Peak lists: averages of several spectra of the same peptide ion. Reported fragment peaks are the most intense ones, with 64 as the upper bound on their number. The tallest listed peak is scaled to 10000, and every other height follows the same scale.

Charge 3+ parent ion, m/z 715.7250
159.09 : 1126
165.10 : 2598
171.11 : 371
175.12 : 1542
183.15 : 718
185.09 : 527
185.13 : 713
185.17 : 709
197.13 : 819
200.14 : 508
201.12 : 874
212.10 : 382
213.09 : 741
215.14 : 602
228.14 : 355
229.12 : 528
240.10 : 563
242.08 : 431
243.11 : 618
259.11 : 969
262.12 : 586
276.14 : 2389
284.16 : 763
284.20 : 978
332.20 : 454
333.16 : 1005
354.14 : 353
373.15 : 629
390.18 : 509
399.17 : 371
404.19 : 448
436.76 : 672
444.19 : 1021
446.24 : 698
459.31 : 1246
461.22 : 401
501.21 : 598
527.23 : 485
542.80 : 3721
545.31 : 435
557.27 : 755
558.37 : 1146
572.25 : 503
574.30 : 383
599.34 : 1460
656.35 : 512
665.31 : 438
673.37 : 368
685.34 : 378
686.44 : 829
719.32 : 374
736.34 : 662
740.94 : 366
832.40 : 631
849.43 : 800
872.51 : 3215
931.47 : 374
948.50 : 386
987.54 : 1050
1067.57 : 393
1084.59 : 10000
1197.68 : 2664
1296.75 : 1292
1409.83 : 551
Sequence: FQQNFALVLPDWQVGVKR
ID confidence: 0.99
Runners-up: n/a
Formula: C101H153N27O25
Monoisotopic mass: 2144.1531 Da
Intensity explained: 77%
Backbone bonds with an ion: 13 of 17
Ion assignments: 159.09 = W immonium, 175.12 = y1, 185.09 = internal PD-CO, 185.13 = internal AL, 200.14 = internal QV-CO, 213.09 = internal PD, 228.14 = internal QV, 243.11 = internal QN, 259.11 = b2-NH3, 262.12 = internal NF, 276.14 = b2, 284.20 = internal ALV, 332.20 = internal FAL, 333.16 = internal NFA, 390.18 = internal QNF, 399.17 = internal PDW, 404.19 = b3, 436.76 = y7 2+, 446.24 = internal NFAL, 459.31 = y4, 461.22 = internal QNFA, 501.21 = b4-NH3, 527.23 = internal PDWQ, 542.80 = y9 2+, 558.37 = y5, 599.34 = y10 2+, 665.31 = b5, 686.44 = y6, 719.32 = b6-NH3, 736.34 = b6, 740.94 = y13 2+, 832.40 = b7-NH3, 849.43 = b7, 872.51 = y7, 931.47 = b8-NH3, 948.50 = b8, 987.54 = y8, 1067.57 = y9-NH3, 1084.59 = y9, 1197.68 = y10, 1296.75 = y11, 1409.83 = y12

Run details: This sample is of Escherichia coli origin. The data were collected using HCD fragmentation.